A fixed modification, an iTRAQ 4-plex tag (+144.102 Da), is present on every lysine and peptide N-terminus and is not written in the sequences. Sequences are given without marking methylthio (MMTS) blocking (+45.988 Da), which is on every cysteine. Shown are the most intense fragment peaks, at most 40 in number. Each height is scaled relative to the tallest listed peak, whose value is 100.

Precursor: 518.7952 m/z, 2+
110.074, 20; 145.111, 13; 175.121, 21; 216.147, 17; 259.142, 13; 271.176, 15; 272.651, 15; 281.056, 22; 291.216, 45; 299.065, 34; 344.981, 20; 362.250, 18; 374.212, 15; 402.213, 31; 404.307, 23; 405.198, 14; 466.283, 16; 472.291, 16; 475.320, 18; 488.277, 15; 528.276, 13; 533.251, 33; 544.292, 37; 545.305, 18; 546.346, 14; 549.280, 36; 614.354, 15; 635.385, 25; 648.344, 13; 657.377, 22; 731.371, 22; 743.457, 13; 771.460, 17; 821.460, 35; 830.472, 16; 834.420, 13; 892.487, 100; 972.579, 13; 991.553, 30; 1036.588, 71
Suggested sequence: AGEFVTLR (confidence 0.99)
Chemical formula: C44[13C]3H77N12[15N]O13 | Calculated mass: 1035.5835 Da | Mass error: -7.4 ppm | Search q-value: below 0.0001 | From protein: Arginine--tRNA ligase (argS, B5EL87) | Location: 409-416 | Protein's organism: Acidithiobacillus ferrooxidans | Precursor neutral mass: 1035.576 Da
What each peak is: 145.11: whole tag | 175.12: y1 | 216.15: b1 | 271.18: y2-NH3 | 374.21: a3 | 402.21: b3 | 549.28: b4 | 635.39: y5 | 648.34: b5 | 731.37: b6-H2O | 821.46: y7 | 1036.59: parent

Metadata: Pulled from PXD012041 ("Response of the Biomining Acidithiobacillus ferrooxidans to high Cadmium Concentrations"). The sample was obtained from Acidithiobacillus ferrooxidans ATCC 53993. Sample details: strain: ATCC 53993; material: cells; itraq mix: control (114), adapted to 100 mM CdSO4 (115), 60 min shock in 75 mM CdSO4 (116). The sample was digested using trypsin. The data come from TripleTOF 5600.